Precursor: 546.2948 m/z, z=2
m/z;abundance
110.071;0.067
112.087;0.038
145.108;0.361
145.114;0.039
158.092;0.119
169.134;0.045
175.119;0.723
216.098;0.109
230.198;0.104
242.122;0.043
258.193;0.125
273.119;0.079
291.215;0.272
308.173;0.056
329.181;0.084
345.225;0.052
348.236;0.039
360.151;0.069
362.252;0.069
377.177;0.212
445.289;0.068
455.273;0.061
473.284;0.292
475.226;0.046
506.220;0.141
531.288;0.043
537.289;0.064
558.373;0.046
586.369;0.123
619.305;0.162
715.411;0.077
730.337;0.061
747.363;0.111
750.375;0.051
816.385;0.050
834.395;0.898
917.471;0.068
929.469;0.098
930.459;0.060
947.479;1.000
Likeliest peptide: [+144.1021]-LSQIESDR
Conf.: 99%
Formula: C42[13C]3H78N13[15N]O17; Order not shown by the fragments: S6-D7
Peaks accounted for: 834.395 -> y7; 175.119 -> y1; 145.108 -> whole tag; 473.284 -> b3; 377.177 -> y3; 619.305 -> y5; 506.220 -> y4; 258.193 -> b1; 586.369 -> b4; 158.092 -> y1-NH3; 747.363 -> y6; 216.098 -> int(SQ); 230.198 -> a1; 329.181 -> int(SQI); 273.119 -> y2-NH3; 715.411 -> b5; 360.151 -> y3-NH3; 445.289 -> a3; 917.471 -> b7; 537.289 -> parent-H2O 2+; 455.273 -> b3-H2O; 730.337 -> y6-NH3; 345.225 -> b2; 816.385 -> y7-H2O; 558.373 -> a4; 112.087 -> immonium R-NH3

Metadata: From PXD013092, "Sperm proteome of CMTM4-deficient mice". This sample is of Mus musculus origin. Protein cleavage by trypsin. The instrument in this experiment was Q Exactive.